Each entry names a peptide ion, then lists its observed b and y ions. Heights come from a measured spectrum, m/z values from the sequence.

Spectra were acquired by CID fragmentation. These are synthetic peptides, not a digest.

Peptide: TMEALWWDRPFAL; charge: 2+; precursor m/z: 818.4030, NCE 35
mz:362.138; height:3; annotation:b3
mz:433.175; height:5; annotation:b4
mz:447.260; height:30; annotation:y4
mz:452.737; height:2; annotation:y7++
mz:546.259; height:11; annotation:b5
mz:595.277; height:1; annotation:b9++
mz:602.319; height:2; annotation:y9++
mz:603.361; height:22; annotation:y5
mz:637.838; height:1; annotation:y10++
mz:643.803; height:2; annotation:b10++
mz:702.359; height:8; annotation:y11++
mz:717.337; height:14; annotation:b11++
mz:718.388; height:33; annotation:y6
mz:732.339; height:22; annotation:b6
mz:752.856; height:100; annotation:b12++
mz:904.468; height:62; annotation:y7
mz:918.418; height:13; annotation:b7
mz:1033.445; height:11; annotation:b8
mz:1090.547; height:54; annotation:y8
mz:1189.546; height:64; annotation:b9
mz:1203.631; height:9; annotation:y9
mz:1274.668; height:6; annotation:y10
mz:1403.711; height:4; annotation:y11
mz:1433.667; height:3; annotation:b11

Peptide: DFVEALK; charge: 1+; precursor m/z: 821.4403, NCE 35
mz:260.197; height:5; annotation:y2
mz:263.103; height:12; annotation:b2
mz:331.234; height:26; annotation:y3
mz:362.171; height:11; annotation:b3
mz:460.277; height:19; annotation:y4
mz:491.214; height:21; annotation:b4
mz:559.345; height:24; annotation:y5
mz:562.251; height:100; annotation:b5
mz:675.335; height:57; annotation:b6
mz:706.413; height:78; annotation:y6

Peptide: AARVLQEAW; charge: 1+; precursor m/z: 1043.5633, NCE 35
mz:299.183; height:3; annotation:b3
mz:398.251; height:4; annotation:b4
mz:511.335; height:5; annotation:b5
mz:533.235; height:1; annotation:y4
mz:639.394; height:17; annotation:b6
mz:646.320; height:1; annotation:y5
mz:768.436; height:100; annotation:b7
mz:839.473; height:38; annotation:b8
mz:901.489; height:12; annotation:y7
mz:972.526; height:3; annotation:y8

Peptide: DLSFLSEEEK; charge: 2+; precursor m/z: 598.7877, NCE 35
mz:229.118; height:27; annotation:b2
mz:276.155; height:5; annotation:y2
mz:316.150; height:19; annotation:b3
mz:405.198; height:11; annotation:y3
mz:441.216; height:3; annotation:y7++
mz:463.219; height:9; annotation:b4
mz:484.732; height:15; annotation:y8++
mz:534.241; height:24; annotation:y4
mz:541.274; height:16; annotation:y9++
mz:576.303; height:85; annotation:b5
mz:621.273; height:85; annotation:y5
mz:663.335; height:12; annotation:b6
mz:734.357; height:65; annotation:y6
mz:792.377; height:7; annotation:b7
mz:881.425; height:45; annotation:y7
mz:921.420; height:4; annotation:b8
mz:968.457; height:100; annotation:y8
mz:1050.463; height:14; annotation:b9

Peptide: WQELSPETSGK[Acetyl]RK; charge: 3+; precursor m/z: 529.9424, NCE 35
mz:315.145; height:10; annotation:b2
mz:359.714; height:3; annotation:y6++
mz:444.188; height:3; annotation:b3
mz:473.319; height:7; annotation:y3
mz:516.278; height:11; annotation:y9++
mz:572.820; height:19; annotation:y10++
mz:637.341; height:100; annotation:y11++
mz:701.370; height:15; annotation:y12++
mz:721.357; height:1; annotation:b12++

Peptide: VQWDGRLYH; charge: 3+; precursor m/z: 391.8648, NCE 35
mz:156.077; height:3; annotation:y1
mz:228.134; height:16; annotation:b2
mz:323.177; height:54; annotation:y5++
mz:380.690; height:3; annotation:y6++
mz:473.730; height:100; annotation:y7++
mz:529.241; height:39; annotation:b4
mz:537.759; height:19; annotation:y8++

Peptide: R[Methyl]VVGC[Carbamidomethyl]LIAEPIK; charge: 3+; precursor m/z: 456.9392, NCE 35
mz:147.113; height:2; annotation:y1
mz:185.134; height:1; annotation:b3++
mz:213.645; height:2; annotation:b4++
mz:243.650; height:1; annotation:y4++
mz:260.197; height:1; annotation:y2
mz:270.192; height:2; annotation:b2
mz:279.168; height:6; annotation:y5++
mz:293.660; height:14; annotation:b5++
mz:335.710; height:38; annotation:y6++
mz:350.202; height:45; annotation:b6++
mz:357.250; height:9; annotation:y3
mz:369.261; height:4; annotation:b3
mz:392.252; height:42; annotation:y7++
mz:406.744; height:98; annotation:b7++
mz:426.282; height:7; annotation:b4
mz:442.263; height:36; annotation:b8++
mz:472.268; height:2; annotation:y8++
mz:486.292; height:16; annotation:y4
mz:500.778; height:4; annotation:y9++
mz:506.784; height:6; annotation:b9++
mz:550.313; height:2; annotation:y10++
mz:555.310; height:5; annotation:b10++
mz:557.329; height:100; annotation:y5
mz:586.313; height:35; annotation:b5
mz:599.847; height:5; annotation:y11++
mz:611.852; height:24; annotation:b11++
mz:670.413; height:53; annotation:y6
mz:699.397; height:46; annotation:b6
mz:783.497; height:6; annotation:y7
mz:812.481; height:2; annotation:b7

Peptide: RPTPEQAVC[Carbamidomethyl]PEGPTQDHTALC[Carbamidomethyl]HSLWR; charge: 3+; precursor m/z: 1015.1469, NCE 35
mz:355.209; height:3; annotation:b3
mz:361.198; height:8; annotation:y2
mz:474.282; height:8; annotation:y3
mz:520.253; height:8; annotation:b9++
mz:561.314; height:23; annotation:y4
mz:572.290; height:5; annotation:y9++
mz:581.304; height:15; annotation:b5
mz:633.301; height:8; annotation:b11++
mz:640.819; height:44; annotation:y10++
mz:661.812; height:3; annotation:b12++
mz:698.373; height:33; annotation:y5
mz:709.363; height:8; annotation:b6
mz:710.338; height:8; annotation:b13++
mz:762.362; height:8; annotation:y12++
mz:780.400; height:18; annotation:b7
mz:812.886; height:8; annotation:y13++
mz:824.891; height:3; annotation:b15++
mz:858.404; height:64; annotation:y6
mz:861.412; height:31; annotation:y14++
mz:879.468; height:46; annotation:b8
mz:882.404; height:10; annotation:b16++
mz:889.923; height:100; annotation:y15++
mz:950.934; height:31; annotation:b17++
mz:954.445; height:8; annotation:y16++
mz:971.488; height:72; annotation:y7
mz:1001.458; height:26; annotation:b18++
mz:1002.971; height:95; annotation:y17++
mz:1036.976; height:13; annotation:b19++
mz:1039.499; height:44; annotation:b9
mz:1042.525; height:62; annotation:y8
mz:1082.986; height:13; annotation:y18++
mz:1093.518; height:28; annotation:b20++
mz:1132.520; height:13; annotation:y19++
mz:1136.552; height:5; annotation:b10
mz:1143.573; height:49; annotation:y9
mz:1173.534; height:15; annotation:b21++
mz:1232.068; height:3; annotation:y21++
mz:1242.063; height:15; annotation:b22++
mz:1265.594; height:92; annotation:b11
mz:1280.632; height:31; annotation:y10
mz:1285.579; height:8; annotation:b23++
mz:1296.590; height:5; annotation:y22++
mz:1322.616; height:28; annotation:b12
mz:1342.121; height:5; annotation:b24++
mz:1345.116; height:5; annotation:y23++
mz:1395.659; height:21; annotation:y11
mz:1435.161; height:8; annotation:b25++
mz:1444.166; height:5; annotation:y25++
mz:1520.716; height:5; annotation:b14
mz:1523.717; height:5; annotation:y12
mz:1648.775; height:5; annotation:b15
mz:1763.802; height:41; annotation:b16
mz:1778.839; height:3; annotation:y15